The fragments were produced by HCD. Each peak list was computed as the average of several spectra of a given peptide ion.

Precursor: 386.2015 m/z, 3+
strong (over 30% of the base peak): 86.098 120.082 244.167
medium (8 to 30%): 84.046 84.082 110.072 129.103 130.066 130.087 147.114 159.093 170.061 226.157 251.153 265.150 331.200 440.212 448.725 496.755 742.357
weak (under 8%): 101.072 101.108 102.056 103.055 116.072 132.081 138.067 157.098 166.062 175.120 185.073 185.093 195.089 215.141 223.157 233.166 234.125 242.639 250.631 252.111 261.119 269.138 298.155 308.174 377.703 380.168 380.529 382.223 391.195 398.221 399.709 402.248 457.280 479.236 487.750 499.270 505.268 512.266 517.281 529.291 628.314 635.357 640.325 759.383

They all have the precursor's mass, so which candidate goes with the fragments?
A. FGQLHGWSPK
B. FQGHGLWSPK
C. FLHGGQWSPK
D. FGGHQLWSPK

The peptide is FLHGGQWSPK (C). Matches among the b and y ions: 6 for A, 6 for B, 10 for C and 6 for D.

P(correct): 99%
Ions assigned: imm(Q-NH3) = 84.046, imm(K-NH3) = 84.082, imm(L/I) = 86.098, imm(Q) = 101.072, imm(K) = 101.108, imm(H) = 110.072, imm(F) = 120.082, y1-H2O = 129.103, y1-NH3 = 130.087, y1 = 147.114, y3-H2O(2+) = 157.098, imm(W) = 159.093, int. SP = 185.093, int. HG = 195.089, int. LH-CO = 223.157, y2-H2O = 226.157, a2 = 233.166, y2 = 244.167, y4-NH3(2+) = 250.631, int. LH = 251.153, int. HGG = 252.111, int. LHG = 308.174, y3 = 331.200, int. HGGQ = 380.168, precursor-NH3(3+) = 380.529, b3 = 398.221, y8-NH3(2+) = 440.212, y8(2+) = 448.725, y4-H2O = 499.270, y9(2+) = 505.268, b5 = 512.266, y4 = 517.281, y5-NH3 = 628.314, b6 = 640.325, y7-NH3 = 742.357, y7 = 759.383